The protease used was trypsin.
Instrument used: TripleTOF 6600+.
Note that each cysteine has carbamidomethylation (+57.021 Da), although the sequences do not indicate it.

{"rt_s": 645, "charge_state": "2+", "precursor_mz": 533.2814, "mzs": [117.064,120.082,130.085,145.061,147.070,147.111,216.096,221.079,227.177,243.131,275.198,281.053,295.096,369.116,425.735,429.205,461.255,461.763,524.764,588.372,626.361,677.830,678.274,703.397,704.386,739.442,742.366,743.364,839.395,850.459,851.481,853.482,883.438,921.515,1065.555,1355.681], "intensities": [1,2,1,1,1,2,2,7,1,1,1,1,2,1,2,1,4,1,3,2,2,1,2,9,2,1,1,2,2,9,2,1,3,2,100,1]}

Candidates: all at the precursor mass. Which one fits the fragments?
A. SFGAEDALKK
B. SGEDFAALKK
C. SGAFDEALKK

Candidate C. Matches (b and y ions) = 3 for A, 5 for B and 10 for C.

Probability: 99%
Fragment ions:
117.06 → a2
120.08 → immonium F
130.09 → y1-NH3
145.06 → b2
147.11 → y1
216.10 → b3
425.74 → y7++
461.26 → y8++
524.76 → prec-NH3++
588.37 → y5
678.27 → b7
703.40 → y6
850.46 → y7
921.52 → y8
1065.56 → prec